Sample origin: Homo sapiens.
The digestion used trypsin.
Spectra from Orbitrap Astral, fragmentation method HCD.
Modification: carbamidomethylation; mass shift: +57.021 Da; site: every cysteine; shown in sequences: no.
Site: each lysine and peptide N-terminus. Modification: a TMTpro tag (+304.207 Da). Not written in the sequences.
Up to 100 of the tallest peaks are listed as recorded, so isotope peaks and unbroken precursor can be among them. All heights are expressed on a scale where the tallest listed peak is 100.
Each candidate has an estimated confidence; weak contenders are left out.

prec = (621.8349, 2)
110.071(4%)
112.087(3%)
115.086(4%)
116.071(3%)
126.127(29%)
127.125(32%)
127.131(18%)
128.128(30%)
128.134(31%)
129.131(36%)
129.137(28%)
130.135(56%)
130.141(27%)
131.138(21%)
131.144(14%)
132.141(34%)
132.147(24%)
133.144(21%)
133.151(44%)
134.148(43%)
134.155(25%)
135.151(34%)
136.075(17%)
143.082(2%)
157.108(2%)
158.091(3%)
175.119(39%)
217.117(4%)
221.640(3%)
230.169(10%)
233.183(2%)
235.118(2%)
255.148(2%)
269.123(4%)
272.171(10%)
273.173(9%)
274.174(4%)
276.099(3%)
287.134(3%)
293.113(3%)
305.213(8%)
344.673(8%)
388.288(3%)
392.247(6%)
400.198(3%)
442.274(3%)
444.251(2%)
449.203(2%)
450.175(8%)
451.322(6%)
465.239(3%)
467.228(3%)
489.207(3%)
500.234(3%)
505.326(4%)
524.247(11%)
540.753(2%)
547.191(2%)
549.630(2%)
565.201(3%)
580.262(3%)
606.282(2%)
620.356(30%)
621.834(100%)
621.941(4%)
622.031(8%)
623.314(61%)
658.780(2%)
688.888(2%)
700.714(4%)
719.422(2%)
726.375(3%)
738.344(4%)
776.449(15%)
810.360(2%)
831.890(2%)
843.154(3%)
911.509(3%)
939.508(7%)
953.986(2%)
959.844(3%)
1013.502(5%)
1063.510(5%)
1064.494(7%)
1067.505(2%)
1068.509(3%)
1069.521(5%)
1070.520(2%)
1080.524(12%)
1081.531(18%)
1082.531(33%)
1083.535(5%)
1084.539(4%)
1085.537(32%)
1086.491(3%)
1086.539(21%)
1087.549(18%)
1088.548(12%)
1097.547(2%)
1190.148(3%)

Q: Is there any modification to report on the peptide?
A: No, nothing to report.

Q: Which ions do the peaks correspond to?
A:
mz,ion
175.12,y1
467.23,y3
524.25,y4
738.34,y6
392.25,b1
505.33,b2
719.42,b4
776.45,b5
939.51,b6
157.11,y1-H2O
158.09,y1-NH3
287.13,y2-NH3
606.28,y5-NH3
621.83,p^2+
449.20,internal VGYE
112.09,immonium R-NH3
136.08,immonium Y
305.21,whole tag
126.13,tag reporter
127.13,tag reporter
127.13,tag reporter
128.13,tag reporter
128.13,tag reporter
129.13,tag reporter
129.14,tag reporter
130.14,tag reporter
130.14,tag reporter
131.14,tag reporter
131.14,tag reporter
132.14,tag reporter
132.15,tag reporter
133.14,tag reporter
133.15,tag reporter
134.15,tag reporter
134.16,tag reporter
135.15,tag reporter

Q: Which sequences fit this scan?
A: SIDVGYER - 0.98

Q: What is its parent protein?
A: Actin-related protein 3 (ACTR3, P61158), residues 268 to 275.

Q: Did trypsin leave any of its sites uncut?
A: None were missed.